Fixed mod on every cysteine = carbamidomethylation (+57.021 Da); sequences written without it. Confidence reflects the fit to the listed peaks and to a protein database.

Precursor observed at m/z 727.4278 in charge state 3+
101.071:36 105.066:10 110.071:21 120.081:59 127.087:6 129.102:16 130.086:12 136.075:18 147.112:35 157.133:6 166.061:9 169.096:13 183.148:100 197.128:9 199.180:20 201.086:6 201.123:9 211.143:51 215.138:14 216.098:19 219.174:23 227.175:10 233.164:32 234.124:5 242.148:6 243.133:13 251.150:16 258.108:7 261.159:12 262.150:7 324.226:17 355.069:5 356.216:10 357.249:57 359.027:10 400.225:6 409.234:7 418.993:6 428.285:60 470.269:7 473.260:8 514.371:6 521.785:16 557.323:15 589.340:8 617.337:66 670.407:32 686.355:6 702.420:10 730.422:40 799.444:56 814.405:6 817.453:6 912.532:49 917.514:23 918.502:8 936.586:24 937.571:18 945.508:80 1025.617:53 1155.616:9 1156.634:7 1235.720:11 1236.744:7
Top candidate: AREIFISQPILLELEAPIK
Match probability: 0.99
Elemental formula: C102H170N24O28
Calculated mass: 2179.2616 Da
Precursor mass error: -0.0 ppm
Explained intensity: 80%
Cleavages seen: 14 of 18
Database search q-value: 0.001
Protein match: Serine/threonine-protein phosphatase (DASC09_003850, A0AAV5QF20)
Observed mass: 2179.262 Da
Order not shown by the fragments: A1-I4, P17-I18
Labelled peaks:
| m/z | ion |
|---|---|
| 147.112 | y(1) |
| 357.249 | y(3) |
| 428.285 | y(4) |
| 557.323 | y(5) |
| 670.407 | y(6) |
| 799.444 | y(7) |
| 400.225 | y(7) 2+ |
| 912.532 | y(8) |
| 1025.617 | y(9) |
| 470.269 | b(4) |
| 617.337 | b(5) |
| 730.422 | b(6) |
| 817.453 | b(7) |
| 409.234 | b(7) 2+ |
| 945.508 | b(8) |
| 473.260 | b(8) 2+ |
| 521.785 | b(9) 2+ |
| 129.102 | y(1)-H2O |
| 130.086 | y(1)-NH3 |
| 589.340 | a(5) |
| 917.514 | a(8) |
| 169.096 | internal-AP |
| 183.148 | internal-PI-CO |
| 199.180 | internal-IL-CO |
| 201.086 | internal-EA |
| 201.123 | internal-IS |
| 211.143 | internal-PI |
| 215.138 | internal-EI-CO |
| 216.098 | internal-SQ |
| 227.175 | internal-IL |
| 233.164 | internal-IF-CO |
| 243.133 | internal-EI |
| 261.159 | internal-IF |
| 324.226 | internal-PIL |
| 356.216 | internal-LLE |
| 101.071 | Q immonium |
| 120.081 | F immonium |

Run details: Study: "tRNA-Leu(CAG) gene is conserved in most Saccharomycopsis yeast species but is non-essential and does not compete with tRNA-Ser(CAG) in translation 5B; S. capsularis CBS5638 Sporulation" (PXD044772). The sample analysed here came from Saccharomycopsis capsularis. Sample details: strain: CBS5638; material: cells; treatment: sporulation; time: 24 days; medium: YM agar. The protease here was trypsin. Instrument for these spectra: Q Exactive. Where isotope peaks gave a fragment's charge, it was converted to its singly charged m/z.